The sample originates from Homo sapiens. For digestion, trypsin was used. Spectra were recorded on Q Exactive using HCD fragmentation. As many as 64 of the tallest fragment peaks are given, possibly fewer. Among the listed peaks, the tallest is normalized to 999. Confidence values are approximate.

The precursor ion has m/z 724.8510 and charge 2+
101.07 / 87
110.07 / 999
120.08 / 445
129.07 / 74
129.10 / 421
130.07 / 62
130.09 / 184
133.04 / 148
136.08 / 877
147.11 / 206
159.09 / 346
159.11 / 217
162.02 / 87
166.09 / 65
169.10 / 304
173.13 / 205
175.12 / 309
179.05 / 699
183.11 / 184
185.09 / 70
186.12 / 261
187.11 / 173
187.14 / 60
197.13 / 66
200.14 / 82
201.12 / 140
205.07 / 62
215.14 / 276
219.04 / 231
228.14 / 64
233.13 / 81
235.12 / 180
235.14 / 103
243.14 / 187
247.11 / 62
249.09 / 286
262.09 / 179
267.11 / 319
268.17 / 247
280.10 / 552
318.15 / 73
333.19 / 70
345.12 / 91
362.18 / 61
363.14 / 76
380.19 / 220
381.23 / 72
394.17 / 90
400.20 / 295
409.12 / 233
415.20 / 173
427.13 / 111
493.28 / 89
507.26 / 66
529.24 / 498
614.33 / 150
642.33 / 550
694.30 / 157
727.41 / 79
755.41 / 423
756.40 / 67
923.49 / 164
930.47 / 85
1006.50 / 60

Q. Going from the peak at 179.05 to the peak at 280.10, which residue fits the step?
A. Gap 101.05: threonine (T), residue mass 101.05.

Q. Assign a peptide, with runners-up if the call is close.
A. YVHELIPAVM[Oxidation]TC[Carbamidomethyl]
Match probability: 99%

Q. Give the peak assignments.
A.
m/z 110.07: H immonium
m/z 133.04: C(cam) immonium
m/z 136.08: Y immonium
m/z 169.10: int PA
m/z 179.05: y1
m/z 215.14: int EL-CO
m/z 235.14: a2
m/z 243.14: int EL
m/z 247.11: int VM[Oxidation]
m/z 249.09: int M[Oxidation]T
m/z 262.09: y2-H2O
m/z 267.11: int HE
m/z 268.17: int PAV
m/z 280.10: y2
m/z 318.15: int AVM[Oxidation]
m/z 362.18: int HEL-H2O
m/z 363.14: y3-CH4SO
m/z 380.19: int HEL
m/z 400.20: b3
m/z 409.12: y3-H2O
m/z 415.20: int PAVM[Oxidation]
m/z 427.13: y3
m/z 493.28: int HELI
m/z 529.24: b4
m/z 614.33: a5
m/z 642.33: b5
m/z 694.30: y6
m/z 727.41: a6
m/z 755.41: b6
m/z 923.49: b8